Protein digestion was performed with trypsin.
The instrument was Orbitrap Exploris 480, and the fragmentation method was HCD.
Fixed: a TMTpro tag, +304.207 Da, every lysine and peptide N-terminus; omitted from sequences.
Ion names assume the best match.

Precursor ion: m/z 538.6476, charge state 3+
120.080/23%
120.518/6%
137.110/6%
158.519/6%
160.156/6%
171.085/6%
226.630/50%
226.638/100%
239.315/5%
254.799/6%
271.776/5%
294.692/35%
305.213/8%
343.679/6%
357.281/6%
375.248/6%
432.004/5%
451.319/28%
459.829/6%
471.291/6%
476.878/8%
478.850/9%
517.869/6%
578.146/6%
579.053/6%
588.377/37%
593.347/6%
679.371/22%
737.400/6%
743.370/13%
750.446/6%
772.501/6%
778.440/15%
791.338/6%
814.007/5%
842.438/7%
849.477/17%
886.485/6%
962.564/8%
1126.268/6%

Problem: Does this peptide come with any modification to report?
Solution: Yes, as follows: oxidation on M2.

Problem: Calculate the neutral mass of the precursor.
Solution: 1612.921 Da, where the mass equals 3 times (m/z − 1.00728).

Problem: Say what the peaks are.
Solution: y1+ (451.319); y2+ (588.377); y2++ (294.692); y4+ (772.501); b4+ (743.370); b5+ (842.438); b4-CH4SO+ (679.371); b5-CH4SO+ (778.440); b6-CH4SO+ (849.477); b7-CH4SO+ (962.564); imm(F) (120.080); whole tag (305.213)

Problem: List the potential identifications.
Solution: SM[+15.9949]FGVAIHK
Match confidence: 99%